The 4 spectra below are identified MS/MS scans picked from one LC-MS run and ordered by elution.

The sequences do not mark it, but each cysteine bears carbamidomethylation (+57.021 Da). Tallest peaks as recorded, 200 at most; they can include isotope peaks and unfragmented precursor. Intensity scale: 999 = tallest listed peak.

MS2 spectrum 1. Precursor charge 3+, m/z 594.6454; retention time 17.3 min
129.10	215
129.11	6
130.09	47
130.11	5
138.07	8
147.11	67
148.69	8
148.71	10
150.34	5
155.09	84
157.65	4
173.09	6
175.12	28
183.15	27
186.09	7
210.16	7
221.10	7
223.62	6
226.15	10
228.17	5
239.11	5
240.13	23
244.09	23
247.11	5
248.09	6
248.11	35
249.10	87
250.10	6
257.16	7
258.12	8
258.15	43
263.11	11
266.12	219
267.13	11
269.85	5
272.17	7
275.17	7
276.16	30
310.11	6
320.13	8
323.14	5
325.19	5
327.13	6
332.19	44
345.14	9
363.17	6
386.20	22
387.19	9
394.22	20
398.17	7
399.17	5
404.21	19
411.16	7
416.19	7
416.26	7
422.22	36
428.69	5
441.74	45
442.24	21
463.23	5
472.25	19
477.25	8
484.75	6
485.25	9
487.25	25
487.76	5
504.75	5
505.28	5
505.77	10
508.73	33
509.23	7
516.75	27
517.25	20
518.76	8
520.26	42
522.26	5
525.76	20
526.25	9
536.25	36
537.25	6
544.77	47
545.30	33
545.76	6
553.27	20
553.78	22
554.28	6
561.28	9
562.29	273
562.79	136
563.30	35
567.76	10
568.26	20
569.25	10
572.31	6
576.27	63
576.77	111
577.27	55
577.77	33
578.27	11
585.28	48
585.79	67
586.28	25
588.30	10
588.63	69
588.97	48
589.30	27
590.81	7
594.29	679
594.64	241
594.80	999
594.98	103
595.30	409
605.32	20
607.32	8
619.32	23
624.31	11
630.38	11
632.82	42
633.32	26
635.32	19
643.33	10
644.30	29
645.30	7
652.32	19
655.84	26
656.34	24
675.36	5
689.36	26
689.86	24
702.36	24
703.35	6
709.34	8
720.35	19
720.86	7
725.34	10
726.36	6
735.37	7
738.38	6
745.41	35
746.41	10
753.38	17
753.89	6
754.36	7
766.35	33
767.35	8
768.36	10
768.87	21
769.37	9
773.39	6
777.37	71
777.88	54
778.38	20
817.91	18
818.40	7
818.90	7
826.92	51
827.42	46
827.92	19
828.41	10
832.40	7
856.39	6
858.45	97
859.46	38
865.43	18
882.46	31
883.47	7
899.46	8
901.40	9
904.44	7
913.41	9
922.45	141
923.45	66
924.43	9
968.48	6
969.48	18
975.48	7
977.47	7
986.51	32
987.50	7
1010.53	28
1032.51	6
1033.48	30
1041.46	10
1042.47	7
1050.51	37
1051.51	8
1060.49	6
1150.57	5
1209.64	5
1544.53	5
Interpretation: KVNETAQGAHDIIQEK via the M+1 peak (very high, 99%)
PTMs: none | Elemental formula: C75H125N23O27 | Calculated mass: 1779.9115 Da | Species: Psylliodes chrysocephalus | Observed mass: 1780.914 Da (M+1 peak) | Residues whose order the peaks leave open: A6-Q7
Identified fragments: y1-H2O 129.10, y1-NH3 130.09, y1-H2O iso1 130.11, y1 147.11, b2-H2O 210.16, b2 228.17, y2-H2O 258.15, int(GAH) 266.12, int(GAH) iso1 267.13, y2 276.16, b3-NH3 325.19, int(NET-H2O) 327.13, int(NET) 345.14, b7++ 386.20, y3-NH3 387.19, y3 404.21, y7++ 441.74, y8++ 477.25, y9++ 505.77, b10++ 518.76, y10-NH3++ 561.28, b11-NH3++ 567.76, b11-NH3++ iso1 568.26, b5 572.31, b11++ 576.27, precursor-H2O+++ 588.30, precursor-NH3+++ 588.63, precursor-NH3+++ iso1 588.97, precursor-NH3+++ iso2 589.30, y11++ 605.32, b12-NH3++ 624.31, y5 630.38, b12++ 632.82, b12++ iso1 633.32, y12++ 655.84, y12++ iso1 656.34, b13++ 689.36, b13++ iso1 689.86, y13++ 720.35, y6 745.41, y6 iso1 746.41, b14++ 753.38, b14++ iso1 753.89, b7-NH3 754.36, y14-H2O++ 768.36, y14-NH3++ 768.87, y14-NH3++ iso1 769.37, y14++ 777.37, b15++ 817.91, y15-NH3++ 818.40, y15-NH3++ iso1 818.90, y15++ 826.92, y15++ iso1 827.42, y15++ iso2 827.92, y15++ iso3 828.41, y7-NH3 865.43, y7 882.46, y7 iso1 883.47, b9 899.46, y9 1010.53, y11 1209.64

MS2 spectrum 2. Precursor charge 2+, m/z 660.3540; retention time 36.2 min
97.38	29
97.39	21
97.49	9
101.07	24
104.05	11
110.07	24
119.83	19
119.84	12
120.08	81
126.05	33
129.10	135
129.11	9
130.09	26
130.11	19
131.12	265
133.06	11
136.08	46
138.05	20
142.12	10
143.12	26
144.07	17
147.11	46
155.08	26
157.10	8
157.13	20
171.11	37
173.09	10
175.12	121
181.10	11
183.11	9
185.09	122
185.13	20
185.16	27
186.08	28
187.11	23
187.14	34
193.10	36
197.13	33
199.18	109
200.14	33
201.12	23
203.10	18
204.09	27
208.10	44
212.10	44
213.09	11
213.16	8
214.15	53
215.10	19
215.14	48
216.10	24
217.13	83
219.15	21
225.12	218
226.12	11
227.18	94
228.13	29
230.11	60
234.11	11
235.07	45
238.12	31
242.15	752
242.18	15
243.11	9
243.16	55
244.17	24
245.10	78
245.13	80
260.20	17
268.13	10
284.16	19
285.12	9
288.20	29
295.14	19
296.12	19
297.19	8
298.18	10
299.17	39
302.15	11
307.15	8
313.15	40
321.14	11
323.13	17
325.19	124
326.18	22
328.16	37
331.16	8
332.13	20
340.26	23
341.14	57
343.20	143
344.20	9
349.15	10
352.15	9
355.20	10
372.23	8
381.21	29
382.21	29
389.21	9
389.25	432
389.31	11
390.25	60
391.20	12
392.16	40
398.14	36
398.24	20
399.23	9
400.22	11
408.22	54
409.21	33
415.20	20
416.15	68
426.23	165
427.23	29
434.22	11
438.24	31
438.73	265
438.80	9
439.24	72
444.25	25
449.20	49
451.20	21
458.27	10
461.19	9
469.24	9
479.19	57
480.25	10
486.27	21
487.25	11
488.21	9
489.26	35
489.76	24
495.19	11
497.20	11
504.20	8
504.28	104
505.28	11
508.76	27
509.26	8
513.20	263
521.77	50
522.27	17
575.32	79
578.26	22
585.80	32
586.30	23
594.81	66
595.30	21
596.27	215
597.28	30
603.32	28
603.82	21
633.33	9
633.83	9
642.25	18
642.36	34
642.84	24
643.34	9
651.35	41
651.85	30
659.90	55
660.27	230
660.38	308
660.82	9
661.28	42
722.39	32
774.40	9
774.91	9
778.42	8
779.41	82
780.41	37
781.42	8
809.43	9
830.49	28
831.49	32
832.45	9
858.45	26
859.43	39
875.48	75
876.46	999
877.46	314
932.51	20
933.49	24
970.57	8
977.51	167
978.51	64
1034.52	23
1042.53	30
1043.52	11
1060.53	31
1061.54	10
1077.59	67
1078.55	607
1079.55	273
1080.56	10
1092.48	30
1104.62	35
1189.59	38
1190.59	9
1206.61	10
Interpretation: IQTTPGFAN(+0.98)TLR (very high, 99%)
PTMs: deamidation on N9 | Elemental formula: C58H94N16O19 | Calculated mass: 1318.6881 Da | Species: Psylliodes chrysocephalus | Observed mass: 1318.693 Da | Residues whose order the peaks leave open: none
Identified fragments: immonium Q 101.07, immonium F 120.08, immonium R 129.11, int(PG) 155.08, y1 175.12, int(TT-H2O) 185.09, int(TL-CO) 187.14, int(TL-H2O) 197.13, int(TT) 203.10, int(QT-H2O) 212.10, a2 214.15, int(TL) 215.14, b2-NH3 225.12, int(QT) 230.11, b2 242.15, b2 iso1 243.16, y2 288.20, int(PGF) 302.15, int(QTT-H2O) 313.15, b3-H2O 325.19, b3-NH3 326.18, int(QTT) 331.16, b3 343.20, b3 iso1 344.20, y3-NH3 372.23, y3 389.25, y3 iso1 390.25, b4-H2O 426.23, y8++ 438.73, y8++ iso1 439.24, b4 444.25, y9-H2O++ 480.25, y4-H2O 486.27, y4-NH3 487.25, int(PGFAN(+0.98)) 488.21, y9++ 489.26, y9++ iso1 489.76, y4 504.28, y4 iso1 505.28, y5 575.32, y11-H2O++ 594.81, y11-H2O++ iso1 595.30, precursor-H2O++ 651.35, precursor-H2O++ iso1 651.85, y6 722.39, y7 779.41, y7 iso1 780.41, y7 iso2 781.42, y8-H2O 858.45, y8-NH3 859.43, y8 876.46, y8 iso1 877.46, y9 977.51, y9 iso1 978.51, y10-H2O 1060.53, y10-H2O iso1 1061.54, y10 1078.55, y10 iso1 1079.55, y10 iso2 1080.56, y11-NH3 1189.59, y11-NH3 iso1 1190.59, y11 1206.61

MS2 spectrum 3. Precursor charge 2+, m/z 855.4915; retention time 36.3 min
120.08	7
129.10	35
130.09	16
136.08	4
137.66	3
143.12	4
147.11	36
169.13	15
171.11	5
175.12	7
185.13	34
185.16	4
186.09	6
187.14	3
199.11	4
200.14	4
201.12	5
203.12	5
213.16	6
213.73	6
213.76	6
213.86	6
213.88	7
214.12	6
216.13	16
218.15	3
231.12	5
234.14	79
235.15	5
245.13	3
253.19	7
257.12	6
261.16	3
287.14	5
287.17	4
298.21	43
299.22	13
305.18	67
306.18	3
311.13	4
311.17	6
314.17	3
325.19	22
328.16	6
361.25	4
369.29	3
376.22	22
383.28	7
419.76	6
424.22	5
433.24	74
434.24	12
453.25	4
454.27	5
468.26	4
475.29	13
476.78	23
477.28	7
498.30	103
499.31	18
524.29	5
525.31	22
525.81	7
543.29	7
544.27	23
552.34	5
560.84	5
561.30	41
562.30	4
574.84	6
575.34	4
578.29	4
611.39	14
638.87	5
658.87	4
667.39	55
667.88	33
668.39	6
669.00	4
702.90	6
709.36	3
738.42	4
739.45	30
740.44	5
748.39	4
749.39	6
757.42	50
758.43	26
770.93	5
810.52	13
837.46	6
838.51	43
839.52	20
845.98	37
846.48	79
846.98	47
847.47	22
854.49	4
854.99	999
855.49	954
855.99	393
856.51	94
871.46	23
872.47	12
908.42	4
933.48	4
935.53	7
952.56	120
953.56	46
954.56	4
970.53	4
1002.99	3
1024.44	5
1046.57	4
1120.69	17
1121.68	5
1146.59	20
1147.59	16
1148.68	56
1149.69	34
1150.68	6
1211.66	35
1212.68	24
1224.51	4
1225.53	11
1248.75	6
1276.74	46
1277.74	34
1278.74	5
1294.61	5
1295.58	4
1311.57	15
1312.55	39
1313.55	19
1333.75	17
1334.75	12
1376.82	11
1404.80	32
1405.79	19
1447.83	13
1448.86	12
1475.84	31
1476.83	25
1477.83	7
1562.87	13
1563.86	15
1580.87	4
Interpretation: RIIDLQVNPVQGAASK via the M+1 peak (very high, 99%)
PTMs: none | Elemental formula: C74H129N23O23 | Calculated mass: 1707.9632 Da | Species: Psylliodes chrysocephalus | Observed mass: 1708.968 Da (M+1 peak) | Residues whose order the peaks leave open: R1-I3
Identified fragments: y1-H2O 129.10, y1-NH3 130.09, y1 147.11, int(QG) 186.09, int(VN) 214.12, y2-H2O 216.13, y2 234.14, y2 iso1 235.15, int(QGA) 257.12, int(GAAS) 287.14, y3-H2O 287.17, y3 305.18, y3 iso1 306.18, int(VNP) 311.17, int(PVQ) 325.19, int(QGAA) 328.16, y4 376.22, b3 383.28, y5 433.24, y5 iso1 434.24, int(PVQGA) 453.25, b8++ 476.78, b8++ iso1 477.28, b4 498.30, b4 iso1 499.31, b9++ 525.31, b9++ iso1 525.81, y6-H2O 543.29, y6-NH3 544.27, y6 561.30, y6 iso1 562.30, b10++ 574.84, b10++ iso1 575.34, b5 611.39, b11++ 638.87, b12-NH3++ 658.87, b12++ 667.39, b12++ iso1 667.88, b13++ 702.90, b14++ 738.42, b6 739.45, y8 757.42, y8 iso1 758.43, a7 810.52, b7 838.51, b7 iso1 839.52, precursor-H2O++ 845.98, precursor-NH3++ 846.48, precursor-NH3++ iso1 846.98, precursor-NH3++ iso2 847.47, precursor++ 854.99, precursor++ iso1 855.49, precursor++ iso2 855.99, y9 871.46, b8-NH3 935.53, b8 952.56, b8 iso1 953.56, b8 iso2 954.56, y10 970.53, a10 1120.69, b10 1148.68, b10 iso1 1149.69, b10 iso2 1150.68, y12 1211.66, a11 1248.75, b11 1276.74, b11 iso1 1277.74, b11 iso2 1278.74, b12 1333.75, b12 iso1 1334.75, b13 1404.80, b13 iso1 1405.79, a14 1447.83, b14 1475.84, b15 1562.87, b15 iso1 1563.86

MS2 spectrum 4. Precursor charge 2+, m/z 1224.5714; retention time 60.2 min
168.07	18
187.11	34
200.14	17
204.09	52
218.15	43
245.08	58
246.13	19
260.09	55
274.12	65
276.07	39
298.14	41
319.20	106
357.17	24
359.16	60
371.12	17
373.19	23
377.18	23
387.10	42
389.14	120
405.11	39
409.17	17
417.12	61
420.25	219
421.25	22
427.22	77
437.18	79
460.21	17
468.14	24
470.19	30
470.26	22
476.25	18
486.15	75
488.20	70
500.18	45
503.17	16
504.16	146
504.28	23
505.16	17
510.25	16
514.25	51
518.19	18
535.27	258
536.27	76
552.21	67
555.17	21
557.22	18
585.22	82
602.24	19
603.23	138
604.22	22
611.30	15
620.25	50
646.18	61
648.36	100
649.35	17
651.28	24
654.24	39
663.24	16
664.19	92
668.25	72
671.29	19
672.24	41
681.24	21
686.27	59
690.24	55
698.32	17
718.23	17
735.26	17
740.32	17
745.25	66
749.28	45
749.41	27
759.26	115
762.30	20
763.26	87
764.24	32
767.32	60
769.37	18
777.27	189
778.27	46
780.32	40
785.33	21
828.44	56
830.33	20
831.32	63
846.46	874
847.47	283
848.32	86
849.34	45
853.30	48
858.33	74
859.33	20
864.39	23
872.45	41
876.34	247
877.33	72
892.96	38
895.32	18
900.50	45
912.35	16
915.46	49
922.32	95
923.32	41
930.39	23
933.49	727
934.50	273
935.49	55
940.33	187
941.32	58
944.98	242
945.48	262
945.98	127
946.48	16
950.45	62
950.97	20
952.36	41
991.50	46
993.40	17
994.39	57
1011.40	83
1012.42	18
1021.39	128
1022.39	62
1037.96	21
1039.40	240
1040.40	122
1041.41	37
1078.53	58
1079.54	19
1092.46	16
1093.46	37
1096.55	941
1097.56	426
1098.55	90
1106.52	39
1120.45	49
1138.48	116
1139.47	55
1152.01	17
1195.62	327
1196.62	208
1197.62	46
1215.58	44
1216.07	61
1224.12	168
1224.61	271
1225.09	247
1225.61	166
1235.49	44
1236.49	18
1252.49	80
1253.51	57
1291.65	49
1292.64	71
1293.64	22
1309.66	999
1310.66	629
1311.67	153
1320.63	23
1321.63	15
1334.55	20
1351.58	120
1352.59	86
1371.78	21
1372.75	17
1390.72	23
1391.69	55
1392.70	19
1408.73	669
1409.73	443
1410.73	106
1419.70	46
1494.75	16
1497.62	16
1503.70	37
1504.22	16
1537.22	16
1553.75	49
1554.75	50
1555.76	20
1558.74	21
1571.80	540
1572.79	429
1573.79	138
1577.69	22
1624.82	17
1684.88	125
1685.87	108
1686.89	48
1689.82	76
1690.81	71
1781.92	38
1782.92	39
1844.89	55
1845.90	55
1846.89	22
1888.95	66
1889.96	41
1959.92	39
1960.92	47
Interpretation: VSGDEDCLYVNVYSPTLDTTAK via the M+1 peak (very high, 99%)
PTMs: only the fixed ones | Elemental formula: C105H163N25O40S | Calculated mass: 2446.1210 Da | Species: Psylliodes chrysocephalus | Observed mass: 2447.128 Da (M+1 peak) | Residues whose order the peaks leave open: V1-S2, G3-D4, A21-K22
Identified fragments: b2 187.11, y2-H2O 200.14, y2 218.15, int(DE) 245.08, int(CL-CO) 246.13, int(SGD) 260.09, int(CL) 274.12, int(DC) 276.07, y3 319.20, b4 359.16, int(YVN) 377.18, int(EDC-H2O) 387.10, int(EDC) 405.11, int(GDED) 417.12, y4 420.25, y4 iso1 421.25, int(CLY) 437.18, b5-H2O 470.19, int(YVNV) 476.25, b5 488.20, int(EDCL) 518.19, y5 535.27, int(DCLY) 552.21, b6-H2O 585.22, b6 603.23, y6 648.36, a7 735.26, b7-H2O 745.25, y7 749.41, b7 763.26, y8-H2O 828.44, y8 846.46, y8 iso1 847.47, b8-H2O 858.33, b8-H2O iso1 859.33, b8 876.34, y9 933.49, y9 iso1 934.50, a9 1011.40, b9-H2O 1021.39, b9-H2O iso1 1022.39, b9 1039.40, b9 iso1 1040.40, y10 1096.55, y10 iso1 1097.56, y10 iso2 1098.55, b10-H2O 1120.45, b10 1138.48, y11 1195.62, y11 iso1 1196.62, b11-NH3 1235.49, b11-NH3 iso1 1236.49, y12-H2O 1291.65, y12-NH3 1292.64, y12-NH3 iso1 1293.64, y12 1309.66, y12 iso1 1310.66, y12 iso2 1311.67, b12-NH3 1334.55, b12 1351.58, b12 iso1 1352.59, y13-H2O 1390.72, y13-NH3 1391.69, y13-NH3 iso1 1392.70, y13 1408.73, y13 iso1 1409.73, y13 iso2 1410.73, b13-NH3 1497.62, y14 1571.80, y14 iso1 1572.79, y14 iso2 1573.79, y15 1684.88, y15 iso1 1685.87, y16 1844.89, y16 iso1 1845.90, y16 iso2 1846.89, y17 1959.92, y17 iso1 1960.92

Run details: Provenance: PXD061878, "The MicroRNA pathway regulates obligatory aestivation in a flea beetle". The material is from Psylliodes chrysocephalus. Recorded for this sample: material: whole body, adult females (pool of 4). Peptides were produced with trypsin as the protease. How were the spectra acquired? On Q Exactive, using HCD.